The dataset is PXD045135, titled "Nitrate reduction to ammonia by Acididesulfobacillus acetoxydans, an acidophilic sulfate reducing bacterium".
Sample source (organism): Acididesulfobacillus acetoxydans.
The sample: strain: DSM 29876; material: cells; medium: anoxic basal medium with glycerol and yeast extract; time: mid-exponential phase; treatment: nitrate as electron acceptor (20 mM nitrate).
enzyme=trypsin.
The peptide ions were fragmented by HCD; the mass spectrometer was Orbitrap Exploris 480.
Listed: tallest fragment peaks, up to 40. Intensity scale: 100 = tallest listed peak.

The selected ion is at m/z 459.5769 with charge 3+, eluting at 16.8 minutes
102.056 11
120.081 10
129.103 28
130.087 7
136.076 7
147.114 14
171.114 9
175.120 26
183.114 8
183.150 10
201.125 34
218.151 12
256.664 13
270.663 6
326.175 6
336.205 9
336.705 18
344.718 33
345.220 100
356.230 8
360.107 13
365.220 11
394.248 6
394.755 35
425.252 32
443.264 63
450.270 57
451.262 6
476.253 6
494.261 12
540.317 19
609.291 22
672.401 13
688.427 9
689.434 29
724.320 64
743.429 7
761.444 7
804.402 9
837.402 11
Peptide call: KQVSPLDDEFAK
Certainty: almost certain, 99%
Next best: none found
Theoretical neutral mass: 1375.6983 Da; Precursor error: +7.6 ppm; Intensity explained: 50%; Species: Acididesulfobacillus acetoxydans; Precursor neutral mass: 1375.709 Da; Residues the ladder does not order: K1-V3
Ions assigned:
102.056 11 immonium E
120.081 10 b2-18^2
129.103 28 y1-18
130.087 7 y1-17
136.076 7 unassigned
147.114 14 y1
171.114 9 unassigned
175.120 26 unassigned
183.114 8 y3^2
183.150 10 unassigned
201.125 34 y2-17
218.151 12 y2
256.664 13 unassigned
270.663 6 b5^2
326.175 6 internal PLD
336.205 9 unassigned
336.705 18 unassigned
344.718 33 unassigned
345.220 100 unassigned
356.230 8 b3
360.107 13 internal DDE
365.220 11 y3
394.248 6 unassigned
394.755 35 unassigned
425.252 32 b4-18
443.264 63 b4
450.270 57 unassigned
451.262 6 unassigned
476.253 6 y4-18
494.261 12 y4
540.317 19 b5
609.291 22 y5
672.401 13 unassigned
688.427 9 unassigned
689.434 29 unassigned
724.320 64 y6
743.429 7 unassigned
761.444 7 unassigned
804.402 9 unassigned
837.402 11 y7